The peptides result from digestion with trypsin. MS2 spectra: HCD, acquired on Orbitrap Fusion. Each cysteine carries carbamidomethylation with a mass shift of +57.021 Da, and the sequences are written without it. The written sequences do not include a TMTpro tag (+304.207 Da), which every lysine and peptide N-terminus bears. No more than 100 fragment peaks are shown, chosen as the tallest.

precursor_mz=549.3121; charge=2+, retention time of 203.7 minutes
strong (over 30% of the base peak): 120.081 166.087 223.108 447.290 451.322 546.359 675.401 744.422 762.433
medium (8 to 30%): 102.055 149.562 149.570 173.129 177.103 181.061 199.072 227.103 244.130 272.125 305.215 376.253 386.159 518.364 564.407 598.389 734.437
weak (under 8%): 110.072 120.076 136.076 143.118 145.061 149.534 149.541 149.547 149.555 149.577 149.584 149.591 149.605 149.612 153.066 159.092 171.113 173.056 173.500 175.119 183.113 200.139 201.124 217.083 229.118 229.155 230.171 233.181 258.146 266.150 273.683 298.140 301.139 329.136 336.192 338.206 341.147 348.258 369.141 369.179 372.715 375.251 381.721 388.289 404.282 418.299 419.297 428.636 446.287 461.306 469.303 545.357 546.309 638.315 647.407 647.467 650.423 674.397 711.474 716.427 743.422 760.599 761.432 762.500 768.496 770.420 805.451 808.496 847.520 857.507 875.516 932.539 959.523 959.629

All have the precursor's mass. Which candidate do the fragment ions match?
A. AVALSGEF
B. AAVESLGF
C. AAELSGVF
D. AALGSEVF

The answer is AAVESLGF, option B.

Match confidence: secure, 99%
Fragment assignments: 102.06: imm E, 120.08: imm F, 143.12: int AV-CO, 166.09: y1, 171.11: int AV, 173.13: int SL-CO, 183.11: int SL-H2O, 199.07: int ES-H2O, 201.12: int SL, 217.08: int ES, 223.11: y2, 229.12: int VE, 258.15: int SLG, 305.22: whole tag, 336.19: y3, 348.26: a1, 376.25: b1, 419.30: a2, 447.29: b2, 518.36: a3, 546.36: b3, 647.41: a4, 675.40: b4, 734.44: a5, 744.42: b5-H2O, 762.43: b5, 847.52: a6, 857.51: b6-H2O, 875.52: b6, 932.54: b7